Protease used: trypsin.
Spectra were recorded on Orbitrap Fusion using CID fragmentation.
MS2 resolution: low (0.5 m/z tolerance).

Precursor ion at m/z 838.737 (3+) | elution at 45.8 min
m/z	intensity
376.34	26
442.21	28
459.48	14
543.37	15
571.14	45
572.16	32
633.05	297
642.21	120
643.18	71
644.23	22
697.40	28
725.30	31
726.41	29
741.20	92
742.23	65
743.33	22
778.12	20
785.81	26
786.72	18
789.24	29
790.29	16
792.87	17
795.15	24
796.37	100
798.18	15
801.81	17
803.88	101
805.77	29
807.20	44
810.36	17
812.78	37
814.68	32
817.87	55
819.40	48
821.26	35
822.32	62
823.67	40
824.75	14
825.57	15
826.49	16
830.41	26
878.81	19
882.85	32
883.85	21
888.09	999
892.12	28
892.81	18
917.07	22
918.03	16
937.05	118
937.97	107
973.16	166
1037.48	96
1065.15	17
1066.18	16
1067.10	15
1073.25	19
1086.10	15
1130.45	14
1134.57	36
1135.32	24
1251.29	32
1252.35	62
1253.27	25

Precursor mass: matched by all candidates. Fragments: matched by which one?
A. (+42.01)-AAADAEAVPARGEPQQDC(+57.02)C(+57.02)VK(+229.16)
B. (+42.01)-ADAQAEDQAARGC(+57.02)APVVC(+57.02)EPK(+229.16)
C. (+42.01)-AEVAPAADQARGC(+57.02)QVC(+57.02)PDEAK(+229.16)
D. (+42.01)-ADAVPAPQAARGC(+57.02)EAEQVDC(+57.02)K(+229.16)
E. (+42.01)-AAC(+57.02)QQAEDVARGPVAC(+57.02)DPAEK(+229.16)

Chosen: A ((+42.01)-AAADAEAVPARGEPQQDC(+57.02)C(+57.02)VK(+229.16)). Per candidate, the matched b and y ions number 13 for A, 5 for B, 2 for C, 5 for D and 3 for E.

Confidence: firm
Fragment assignments: y1 (376.34), y10(2+) (725.30), y11(2+) (803.88), y14(2+) (937.05), b5 (442.21), b6 (571.14), b7 (642.21), b8 (741.20), y16(2+) or a11 (1037.48)